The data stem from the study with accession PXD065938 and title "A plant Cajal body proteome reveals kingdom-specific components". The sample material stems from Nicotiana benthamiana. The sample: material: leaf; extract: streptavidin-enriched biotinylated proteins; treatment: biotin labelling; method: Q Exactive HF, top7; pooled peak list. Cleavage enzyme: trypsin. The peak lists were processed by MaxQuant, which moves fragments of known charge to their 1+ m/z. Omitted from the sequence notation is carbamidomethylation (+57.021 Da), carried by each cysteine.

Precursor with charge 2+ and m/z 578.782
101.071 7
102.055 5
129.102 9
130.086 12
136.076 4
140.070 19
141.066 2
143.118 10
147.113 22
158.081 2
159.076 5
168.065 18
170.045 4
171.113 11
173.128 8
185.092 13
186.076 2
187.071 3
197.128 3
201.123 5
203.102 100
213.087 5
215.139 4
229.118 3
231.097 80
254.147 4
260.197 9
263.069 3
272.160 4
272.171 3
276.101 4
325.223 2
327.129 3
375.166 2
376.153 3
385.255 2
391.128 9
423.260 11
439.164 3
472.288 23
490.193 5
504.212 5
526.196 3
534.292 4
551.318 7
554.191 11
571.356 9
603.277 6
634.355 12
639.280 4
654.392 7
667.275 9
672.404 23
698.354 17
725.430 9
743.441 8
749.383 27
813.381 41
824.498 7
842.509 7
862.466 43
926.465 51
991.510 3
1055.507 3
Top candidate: TEIDM(+15.99)QYIK
Match probability: 99%
Could also be: none
Modifications: oxidation on M5
Elemental formula: C50H81N11O18S
Monoisotopic mass: 1155.5482 Da
Bond coverage: 8 of 8
Order not shown by the fragments: none
Peak identities: 203.102 (a2) | 231.097 (b2) | 926.465 (y7) | 862.466 (y7-CH4SO) | 813.381 (y6) | 749.383 (y6-CH4SO) | 147.113 (y1) | 698.354 (y5) | 130.086 (y1-NH3) | 634.355 (y5-CH4SO) | 423.260 (y3) | 554.191 (int DM(+15.99)QY) | 260.197 (y2) | 129.102 (y1-H2O) | 391.128 (int DM(+15.99)Q) | 101.071 (imm. Q) | 551.318 (y4) | 504.212 (int IDM(+15.99)Q) | 201.123 (int ID-CO) | 102.055 (imm. E) | 213.087 (b2-H2O) | 276.101 (int M(+15.99)Q) | 136.076 (imm. Y) | 534.292 (y4-NH3) | 439.164 (int M(+15.99)QY) | 263.069 (int DM(+15.99)) | 1055.507 (y8) | 376.153 (int IDM(+15.99)) | 991.510 (y8-CH4SO) | 229.118 (int ID)